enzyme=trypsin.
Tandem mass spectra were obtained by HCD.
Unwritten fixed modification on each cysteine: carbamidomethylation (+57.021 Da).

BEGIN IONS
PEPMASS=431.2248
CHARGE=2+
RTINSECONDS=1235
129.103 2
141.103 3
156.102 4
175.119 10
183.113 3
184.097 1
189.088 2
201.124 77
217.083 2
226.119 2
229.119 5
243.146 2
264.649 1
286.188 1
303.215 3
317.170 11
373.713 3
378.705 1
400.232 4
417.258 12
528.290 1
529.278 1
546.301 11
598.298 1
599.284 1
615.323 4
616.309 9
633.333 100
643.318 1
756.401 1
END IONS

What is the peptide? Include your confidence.
DISENKR, probability 99%

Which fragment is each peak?
175.119 = y1, 189.088 = internal SE-CO, 201.124 = a2, 217.083 = internal SE, 229.119 = b2, 243.146 = internal NK, 264.649 = y4-H2O++, 286.188 = y2-NH3, 303.215 = y2, 317.170 = y5++, 373.713 = y6++, 400.232 = y3-NH3, 417.258 = y3, 528.290 = y4-H2O, 529.278 = y4-NH3, 546.301 = y4, 615.323 = y5-H2O, 616.309 = y5-NH3, 633.333 = y5

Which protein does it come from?
Heat shock cognate 71 kDa protein (HSPA8, P11142), residues 252 to 258 (shared; other genes: 1).

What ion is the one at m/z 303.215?
The signal at m/z 303.215 corresponds to y2, namely the last 2 residues (KR), charge 1+.

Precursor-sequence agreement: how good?
Error -0.2 ppm vs. calculated m/z 431.2249.